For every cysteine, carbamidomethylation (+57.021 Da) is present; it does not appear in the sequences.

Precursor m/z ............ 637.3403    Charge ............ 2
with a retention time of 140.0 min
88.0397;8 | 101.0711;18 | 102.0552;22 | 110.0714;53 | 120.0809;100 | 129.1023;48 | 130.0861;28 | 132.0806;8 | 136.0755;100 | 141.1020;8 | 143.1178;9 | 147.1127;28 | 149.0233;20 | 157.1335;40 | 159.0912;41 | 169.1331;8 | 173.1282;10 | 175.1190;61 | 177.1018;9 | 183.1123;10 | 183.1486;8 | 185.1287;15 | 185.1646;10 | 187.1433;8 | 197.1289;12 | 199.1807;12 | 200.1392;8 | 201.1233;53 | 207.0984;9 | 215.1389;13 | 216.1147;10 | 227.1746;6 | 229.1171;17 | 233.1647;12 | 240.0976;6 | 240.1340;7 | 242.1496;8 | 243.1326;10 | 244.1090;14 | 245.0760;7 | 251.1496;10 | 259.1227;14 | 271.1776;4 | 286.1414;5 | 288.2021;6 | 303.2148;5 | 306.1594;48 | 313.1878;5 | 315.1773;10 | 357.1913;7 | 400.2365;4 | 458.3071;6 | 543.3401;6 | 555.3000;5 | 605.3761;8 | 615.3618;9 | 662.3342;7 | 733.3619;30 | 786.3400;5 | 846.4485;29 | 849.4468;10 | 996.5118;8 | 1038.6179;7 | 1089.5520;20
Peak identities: 175.1190 [y1+ +R]; 306.1594 [y2+ +M]; 662.3342 [y5+ +QID]; 733.3619 [y6+ +A]; 846.4485 [y7+ +L]; 1089.5520 [y9+ +GW]; 185.1287 [b2+ +AI]; 242.1496 [b3+ +G]; 157.1335 [a2+]; 313.1878 [internal LAQ]; 357.1913 [internal IGW]; 88.0397 [D immonium]; 101.0711 [Q immonium]; 159.0912 [W immonium]
Best candidate: AIGWLAQIDMR
Chance of being right: 99%
Also possible: none
Mods: none
Elemental formula: C57H92N16O15S
Calculated mass: 1272.6649 Da
Error: +0.9 ppm
Matched intensity: 29%
Backbone bonds with an ion: 7 of 10
Measured neutral mass: 1272.666 Da

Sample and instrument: Organism: Schistosoma mansoni. Sample conditions: material: male posterior third (back end); time: adult, 45 days after mouse infection; sex: male. Enzyme used for proteolysis: trypsin.